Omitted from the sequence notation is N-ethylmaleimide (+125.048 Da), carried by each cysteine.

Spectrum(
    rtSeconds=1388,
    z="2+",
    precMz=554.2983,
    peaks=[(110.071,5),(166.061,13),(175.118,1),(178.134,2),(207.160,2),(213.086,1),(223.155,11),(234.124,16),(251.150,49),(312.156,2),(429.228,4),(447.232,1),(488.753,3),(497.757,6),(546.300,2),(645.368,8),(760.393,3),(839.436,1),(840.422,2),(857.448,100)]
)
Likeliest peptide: LHPDVVASNR (0.99)
Modified residues: none; Chemical formula: C47H78N16O15; Calculated mass: 1106.5833 Da; Precursor error: -1.1 ppm; Bonds covered: 7 of 9; Neutral mass: 1106.582 Da
Peak assignments: H immonium 110.071, y1 175.118, internal-PD 213.086, a2 223.155, b2 251.150, internal-PDV 312.156, y8++ 429.228, y4 447.232, y9-H2O++ 488.753, y9++ 497.757, y5 546.300, y6 645.368, y7 760.393, y8-H2O 839.436, y8-NH3 840.422, y8 857.448

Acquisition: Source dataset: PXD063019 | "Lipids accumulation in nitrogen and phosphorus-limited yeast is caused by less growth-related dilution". Species in the dataset: Yarrowia lipolytica and Rhodotorula toruloides. Protease: trypsin. Fragmentation | HCD.